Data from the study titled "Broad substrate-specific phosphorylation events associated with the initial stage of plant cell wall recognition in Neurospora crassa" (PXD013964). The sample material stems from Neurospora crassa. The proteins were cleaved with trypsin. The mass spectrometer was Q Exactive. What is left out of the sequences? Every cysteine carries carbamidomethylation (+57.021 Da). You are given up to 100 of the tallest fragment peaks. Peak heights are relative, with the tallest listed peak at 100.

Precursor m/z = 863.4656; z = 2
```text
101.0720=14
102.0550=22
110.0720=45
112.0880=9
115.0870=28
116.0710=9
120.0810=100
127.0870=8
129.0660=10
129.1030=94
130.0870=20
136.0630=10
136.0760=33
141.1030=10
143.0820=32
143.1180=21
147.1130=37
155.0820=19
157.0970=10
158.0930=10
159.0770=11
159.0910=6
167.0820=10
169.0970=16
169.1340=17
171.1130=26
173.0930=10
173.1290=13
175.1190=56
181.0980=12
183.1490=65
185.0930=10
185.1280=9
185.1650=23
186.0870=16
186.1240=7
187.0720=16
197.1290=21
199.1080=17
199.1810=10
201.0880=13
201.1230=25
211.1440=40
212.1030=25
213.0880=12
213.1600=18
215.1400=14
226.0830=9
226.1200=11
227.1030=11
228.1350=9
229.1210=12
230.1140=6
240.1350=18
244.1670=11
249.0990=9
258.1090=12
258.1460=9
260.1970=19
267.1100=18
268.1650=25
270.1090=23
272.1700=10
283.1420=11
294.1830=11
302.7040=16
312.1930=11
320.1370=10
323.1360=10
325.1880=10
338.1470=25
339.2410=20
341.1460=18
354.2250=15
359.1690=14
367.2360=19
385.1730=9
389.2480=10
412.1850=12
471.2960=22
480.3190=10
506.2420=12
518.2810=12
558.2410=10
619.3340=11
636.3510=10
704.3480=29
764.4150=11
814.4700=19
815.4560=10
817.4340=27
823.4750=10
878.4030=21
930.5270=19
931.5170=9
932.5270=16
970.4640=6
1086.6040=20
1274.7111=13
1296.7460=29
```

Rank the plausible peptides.
AAEGTPLGVILGEEELK
Posterior probability: 99%
Close rivals: none close

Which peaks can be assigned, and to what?
147.1130 (y1) | 260.1970 (y2) | 518.2810 (y4) | 704.3480 (y6) | 817.4340 (y7) | 930.5270 (y8) | 1086.6040 (y10) | 1296.7460 (y12) | 143.0820 (b2) | 129.1030 (y1-H2O) | 130.0870 (y1-NH3) | 412.1850 (b5-H2O) | 115.0870 (a2) | 102.0550 (imm E)

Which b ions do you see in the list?
b2.

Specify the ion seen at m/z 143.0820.
The signal at m/z 143.0820 is annotated b2: the first 2 residues (AA), charge 1+.

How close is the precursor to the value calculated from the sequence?
Expected m/z 863.4671; deviation -1.7 ppm.

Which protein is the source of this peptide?
Histidine--tRNA ligase, mitochondrial (NCU06914, Q7S3D9), residues 494 to 510.